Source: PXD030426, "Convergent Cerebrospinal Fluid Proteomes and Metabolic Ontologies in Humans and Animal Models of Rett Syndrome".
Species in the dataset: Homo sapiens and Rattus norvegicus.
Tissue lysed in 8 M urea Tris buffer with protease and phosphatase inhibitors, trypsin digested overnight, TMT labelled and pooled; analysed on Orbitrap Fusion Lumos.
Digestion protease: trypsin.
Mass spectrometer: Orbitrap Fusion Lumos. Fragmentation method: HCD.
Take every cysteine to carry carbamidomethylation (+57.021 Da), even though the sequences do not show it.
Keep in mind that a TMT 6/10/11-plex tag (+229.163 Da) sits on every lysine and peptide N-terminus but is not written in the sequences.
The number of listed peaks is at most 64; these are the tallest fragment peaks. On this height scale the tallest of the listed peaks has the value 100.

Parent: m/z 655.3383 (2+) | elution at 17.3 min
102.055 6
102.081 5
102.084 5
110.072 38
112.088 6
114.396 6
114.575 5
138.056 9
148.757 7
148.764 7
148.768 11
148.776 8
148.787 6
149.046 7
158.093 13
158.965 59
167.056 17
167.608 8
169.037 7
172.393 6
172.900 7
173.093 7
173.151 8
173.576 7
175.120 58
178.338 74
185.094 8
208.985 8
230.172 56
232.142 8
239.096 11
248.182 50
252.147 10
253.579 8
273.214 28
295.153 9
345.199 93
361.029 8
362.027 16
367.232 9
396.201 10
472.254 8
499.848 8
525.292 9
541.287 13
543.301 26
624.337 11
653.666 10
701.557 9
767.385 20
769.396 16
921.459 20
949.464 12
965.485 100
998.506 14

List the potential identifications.
DPTPEQTHR
Probability correct: 0.95
Lower-ranked matches: none

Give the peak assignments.
mz,ion
965.485,y8
345.199,b1
175.120,y1
230.172,cleaved tag
110.072,H immonium
543.301,b3
767.385,y6
769.396,b5
998.506,b7
541.287,y4
158.093,y1-NH3
396.201,y3-NH3
525.292,b3-H2O
295.153,y2-NH3
102.055,E immonium
112.088,R-NH3 immonium

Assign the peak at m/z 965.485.
The peak at m/z 965.485 is the ion y8, which here means the last 8 residues (PTPEQTHR), charge 1+.

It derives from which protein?
Alpha-2-antiplasmin (SERPINF2, P08697, Homo sapiens), residues 73 to 81.